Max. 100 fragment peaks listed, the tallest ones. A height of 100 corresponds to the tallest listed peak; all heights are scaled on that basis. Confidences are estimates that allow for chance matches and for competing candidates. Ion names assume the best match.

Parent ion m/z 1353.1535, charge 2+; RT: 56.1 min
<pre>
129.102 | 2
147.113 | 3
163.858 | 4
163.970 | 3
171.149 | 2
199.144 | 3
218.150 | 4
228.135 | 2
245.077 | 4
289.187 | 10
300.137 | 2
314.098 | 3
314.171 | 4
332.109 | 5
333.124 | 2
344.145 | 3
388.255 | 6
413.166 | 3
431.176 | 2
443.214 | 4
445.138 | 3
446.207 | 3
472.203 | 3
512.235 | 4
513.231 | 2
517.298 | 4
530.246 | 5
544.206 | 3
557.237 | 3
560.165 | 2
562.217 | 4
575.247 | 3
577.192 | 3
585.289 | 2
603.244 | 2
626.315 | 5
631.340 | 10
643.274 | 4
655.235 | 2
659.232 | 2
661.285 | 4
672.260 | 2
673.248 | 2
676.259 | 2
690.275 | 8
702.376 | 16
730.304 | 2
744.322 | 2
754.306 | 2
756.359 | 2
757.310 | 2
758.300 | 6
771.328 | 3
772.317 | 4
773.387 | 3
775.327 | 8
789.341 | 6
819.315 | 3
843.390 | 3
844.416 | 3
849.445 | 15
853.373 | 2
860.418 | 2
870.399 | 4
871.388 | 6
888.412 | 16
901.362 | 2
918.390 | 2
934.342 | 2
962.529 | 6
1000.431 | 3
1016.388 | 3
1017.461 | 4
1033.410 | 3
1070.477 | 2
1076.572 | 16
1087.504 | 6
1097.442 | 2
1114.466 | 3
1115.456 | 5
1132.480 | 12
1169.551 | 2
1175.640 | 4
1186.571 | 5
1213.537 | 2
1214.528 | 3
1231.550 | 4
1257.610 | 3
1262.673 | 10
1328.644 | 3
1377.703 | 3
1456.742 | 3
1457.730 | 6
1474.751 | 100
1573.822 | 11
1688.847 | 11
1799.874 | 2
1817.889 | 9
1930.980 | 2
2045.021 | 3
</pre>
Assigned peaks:
ion	m/z
y1+	147.113
y2+	218.150
y3+	289.187
y4+	388.255
y5+	517.298
y6+	631.340
y7+	702.376
y8+	849.445
y9+	962.529
y10+	1076.572
y11+	1175.640
y12+	1262.673
y13+	1377.703
y14+	1474.751
y15+	1573.822
y16+	1688.847
y17+	1817.889
y18+	1930.980
y19+	2045.021
b2+	199.144
b3+	314.171
b4+	443.214
b5+	530.246
b6+	661.285
b7+	775.327
b8+	888.412
b9+	1017.461
b10+	1132.480
b11+	1231.550
y1-H2O+	129.102
y14-H2O+	1456.742
y14-NH3+	1457.730
y17-H2O+	1799.874
b5-H2O+	512.235
b6-H2O+	643.274
b7-H2O+	757.310
b7-NH3+	758.300
b8-H2O+	870.399
b8-NH3+	871.388
b9-NH3+	1000.431
b10-H2O+	1114.466
b10-NH3+	1115.456
b11-H2O+	1213.537
b11-NH3+	1214.528
a2+	171.149
a8+	860.418
int NL	228.135
int DE	245.077
int DES-H2O	314.098
int DES	332.109
int SMN	333.124
int VDE	344.145
int VDES	431.176
int SMNL	446.207
int NLED	472.203
int PDSVN	513.231
int PDSVNL	626.315
What it could be:
#1 VVDESMNLEDVPDSVNLFANEVAAK (prob. 99%)
Molecular formula: C116H185N29O43S
Calculated mass: 2704.2902 Da
Intensity explained: 76%
Bond coverage: 23 of 24
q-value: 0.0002
Species: Homo sapiens
Order taken from the database: none

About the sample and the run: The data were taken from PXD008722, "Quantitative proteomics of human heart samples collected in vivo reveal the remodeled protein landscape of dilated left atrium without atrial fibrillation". Species: Homo sapiens. The sample: material: right atrium biopsy; clinical group: mitral valve regurgitation; fraction: 1. Enzyme: trypsin. Fragmentation: HCD; instrument: Q Exactive.